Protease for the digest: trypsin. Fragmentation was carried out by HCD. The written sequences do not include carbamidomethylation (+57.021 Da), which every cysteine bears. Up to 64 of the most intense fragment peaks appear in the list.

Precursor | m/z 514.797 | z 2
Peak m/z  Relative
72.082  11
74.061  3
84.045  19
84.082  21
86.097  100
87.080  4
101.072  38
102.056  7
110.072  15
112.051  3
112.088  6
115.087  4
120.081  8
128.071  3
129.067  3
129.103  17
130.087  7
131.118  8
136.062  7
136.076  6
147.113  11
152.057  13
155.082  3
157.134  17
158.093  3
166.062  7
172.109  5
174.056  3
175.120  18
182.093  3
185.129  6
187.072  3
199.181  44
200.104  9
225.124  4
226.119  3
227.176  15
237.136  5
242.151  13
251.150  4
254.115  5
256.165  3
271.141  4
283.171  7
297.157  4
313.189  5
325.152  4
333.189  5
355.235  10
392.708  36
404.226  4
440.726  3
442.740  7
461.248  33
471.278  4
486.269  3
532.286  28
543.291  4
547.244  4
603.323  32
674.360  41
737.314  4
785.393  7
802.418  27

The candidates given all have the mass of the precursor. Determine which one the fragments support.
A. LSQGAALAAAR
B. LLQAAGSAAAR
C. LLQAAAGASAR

Answer: C

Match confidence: 0.99
Annotated peaks: 84.045 = imm(Q-NH3); 86.097 = imm(L/I); 101.072 = imm(Q); 112.088 = imm(R-NH3); 129.067 = AG internal; 158.093 = y1-NH3; 172.109 = QA-CO internal; 175.120 = y1; 199.181 = a2; 200.104 = QA internal; 227.176 = b2; 242.151 = LQ internal; 271.141 = QAA internal; 313.189 = LQA internal; 333.189 = y3; 355.235 = b3; 392.708 = y9-H2O 2+; 404.226 = y4; 461.248 = y5; 532.286 = y6; 603.323 = y7; 674.360 = y8; 785.393 = y9-NH3; 802.418 = y9